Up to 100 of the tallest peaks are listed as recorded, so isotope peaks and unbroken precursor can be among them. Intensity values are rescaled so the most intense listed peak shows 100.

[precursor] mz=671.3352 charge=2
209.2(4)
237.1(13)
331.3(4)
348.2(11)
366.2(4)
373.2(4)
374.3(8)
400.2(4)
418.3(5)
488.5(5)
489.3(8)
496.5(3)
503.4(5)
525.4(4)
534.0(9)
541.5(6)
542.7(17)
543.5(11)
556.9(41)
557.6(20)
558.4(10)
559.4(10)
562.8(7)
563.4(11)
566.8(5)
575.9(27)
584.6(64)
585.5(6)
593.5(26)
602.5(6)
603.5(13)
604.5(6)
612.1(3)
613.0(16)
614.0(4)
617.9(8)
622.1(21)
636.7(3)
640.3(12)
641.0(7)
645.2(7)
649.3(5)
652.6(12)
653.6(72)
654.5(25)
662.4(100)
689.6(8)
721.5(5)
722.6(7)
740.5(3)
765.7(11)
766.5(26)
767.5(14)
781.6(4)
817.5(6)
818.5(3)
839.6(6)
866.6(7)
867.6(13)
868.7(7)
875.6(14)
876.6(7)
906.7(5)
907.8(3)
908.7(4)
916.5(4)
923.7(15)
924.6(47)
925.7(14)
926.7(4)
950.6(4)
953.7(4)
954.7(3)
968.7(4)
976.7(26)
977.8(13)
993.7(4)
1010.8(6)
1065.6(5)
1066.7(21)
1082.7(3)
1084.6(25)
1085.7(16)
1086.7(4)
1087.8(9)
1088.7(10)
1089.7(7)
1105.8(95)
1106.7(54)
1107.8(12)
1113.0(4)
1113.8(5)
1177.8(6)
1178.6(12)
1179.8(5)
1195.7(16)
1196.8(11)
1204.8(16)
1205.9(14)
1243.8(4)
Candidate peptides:
  HVETGESVNLEK (0.99)
Modifications: none | Formula: C56H92N16O22 | Calculated mass: 1340.6572 Da | Bonds covered: 10 of 11 | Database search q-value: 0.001 | Measured neutral mass: 1340.656 Da | Order not fixed by the main ion series: G5-E6
Ion assignments: 496.5 [a5]; 503.4 [y4]; 534.0 [b10^2]; 602.5 [y5]; 653.6 [b6]; 654.5 [b6+i]; 662.4 [p-18^2]; 689.6 [y6]; 740.5 [b7]; 839.6 [b8]; 875.6 [y8]; 876.6 [y8+i]; 953.7 [b9]; 976.7 [y9]; 977.8 [y9+i]; 1066.7 [b10]; 1087.8 [y10-18]; 1088.7 [y10-17]; 1089.7 [y10-17+i]; 1105.8 [y10]; 1106.7 [y10+i]; 1177.8 [b11-18]; 1178.6 [b11-17]; 1179.8 [b11-17+i]; 1195.7 [b11]; 1196.8 [b11+i]; 1204.8 [y11]; 1205.9 [y11+i]

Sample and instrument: Species listed for the study: Mycoplasmoides genitalium G37 and Mycoplasma mycoides subsp. capri str. GM12. Experimental condition: strain: JCVI-Syn3A; material: membrane-enriched cell fraction; genotype: synthetic minimal genome; medium: SP4 medium with 3 mg/mL maltose; time: stationary phase; extract: trypsin/Lys-C digest, C18 cleanup. Proteins were digested with trypsin. The instrument was LTQ Orbitrap Velos Pro. Fragment m/z values are accurate only to about 0.5.